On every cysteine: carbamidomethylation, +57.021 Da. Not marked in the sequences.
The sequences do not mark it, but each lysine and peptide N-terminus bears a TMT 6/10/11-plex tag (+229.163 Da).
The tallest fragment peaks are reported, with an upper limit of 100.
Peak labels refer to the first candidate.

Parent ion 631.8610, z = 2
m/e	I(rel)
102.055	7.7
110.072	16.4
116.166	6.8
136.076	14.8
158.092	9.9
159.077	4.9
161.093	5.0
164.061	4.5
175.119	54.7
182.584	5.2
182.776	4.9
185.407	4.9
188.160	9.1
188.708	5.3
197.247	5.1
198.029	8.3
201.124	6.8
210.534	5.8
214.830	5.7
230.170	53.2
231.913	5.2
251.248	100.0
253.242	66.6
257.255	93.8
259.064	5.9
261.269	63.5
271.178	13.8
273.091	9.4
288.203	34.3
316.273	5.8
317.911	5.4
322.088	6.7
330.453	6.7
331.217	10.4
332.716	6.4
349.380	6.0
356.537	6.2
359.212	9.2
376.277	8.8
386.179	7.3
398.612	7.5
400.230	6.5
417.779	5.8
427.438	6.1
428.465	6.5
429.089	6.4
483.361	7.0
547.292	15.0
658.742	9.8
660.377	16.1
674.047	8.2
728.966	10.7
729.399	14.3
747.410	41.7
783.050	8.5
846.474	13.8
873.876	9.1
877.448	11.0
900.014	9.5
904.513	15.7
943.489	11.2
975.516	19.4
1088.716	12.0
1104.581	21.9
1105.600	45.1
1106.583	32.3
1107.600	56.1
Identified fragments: Imm-E 102.055; y(1)-17 158.092; y(1) 175.119; tag ion 230.170; y(2)-17 271.178; y(2) 288.203; a(1) 331.217; b(1) 359.212; b(3) 547.292; b(4) 660.377; b(5)-18 729.399; b(5) 747.410; b(6) 846.474; y(8) 904.513; b(7) 975.516
Candidates:
1. ESTLSVELR	0.99
Modifications: only the fixed ones; Monoisotopic mass: 1261.7081 Da; Precursor error: -0.5 ppm; Cleavages seen: 7 of 8; Neutral mass: 1261.707 Da

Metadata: The sample was sourced from Mytilus galloprovincialis. Sample conditions: run type: fraction series; material: gills; mixed conditions: control, solvent control (acetone) and TDCPP 10 µg/L at 7 and 28 days; extract: high pH reversed-phase peptide fraction; fraction: fraction 2. Protease for the digest: trypsin. The instrument in this experiment was LTQ Orbitrap Elite.